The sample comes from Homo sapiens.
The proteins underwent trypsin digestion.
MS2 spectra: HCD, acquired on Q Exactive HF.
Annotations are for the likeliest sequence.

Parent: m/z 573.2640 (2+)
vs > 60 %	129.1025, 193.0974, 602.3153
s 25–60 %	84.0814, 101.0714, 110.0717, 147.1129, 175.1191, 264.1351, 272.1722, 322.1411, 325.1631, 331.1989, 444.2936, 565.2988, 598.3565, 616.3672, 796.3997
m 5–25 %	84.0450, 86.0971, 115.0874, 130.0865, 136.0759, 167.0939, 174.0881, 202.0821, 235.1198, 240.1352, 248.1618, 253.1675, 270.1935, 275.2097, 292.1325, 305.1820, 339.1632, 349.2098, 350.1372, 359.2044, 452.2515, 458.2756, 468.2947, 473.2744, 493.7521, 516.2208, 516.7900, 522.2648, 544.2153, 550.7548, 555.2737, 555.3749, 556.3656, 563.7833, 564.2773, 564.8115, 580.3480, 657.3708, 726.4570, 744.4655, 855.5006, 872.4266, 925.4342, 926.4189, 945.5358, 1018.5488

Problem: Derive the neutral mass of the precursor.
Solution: The value is 1144.513 Da, the product of (m/z − 1.00728) and 2.

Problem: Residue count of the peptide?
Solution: A total of 10 residues.

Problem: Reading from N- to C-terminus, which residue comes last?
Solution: Lysine, symbol K.

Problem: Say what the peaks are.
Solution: 147.1129: y1, 248.1618: y2, 305.1820: y3, 602.3153: y6, 796.3997: y8, 925.4342: y9, 350.1372: b2, 544.2153: b4, 129.1025: y1-H2O, 130.0865: y1-NH3, 193.0974: a1, 322.1411: a2, 516.2208: a4, 84.0450: imm(E-H2O), 84.0814: imm(K-NH3), 110.0717: imm(H), 136.0759: imm(Y)

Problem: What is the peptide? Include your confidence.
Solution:
1. [Carbamidomethyl]-YEGHPAEGTK: 0.85

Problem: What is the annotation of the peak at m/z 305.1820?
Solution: Assignment for m/z 305.1820: y3, i.e. the last 3 residues (GTK), charge 1+.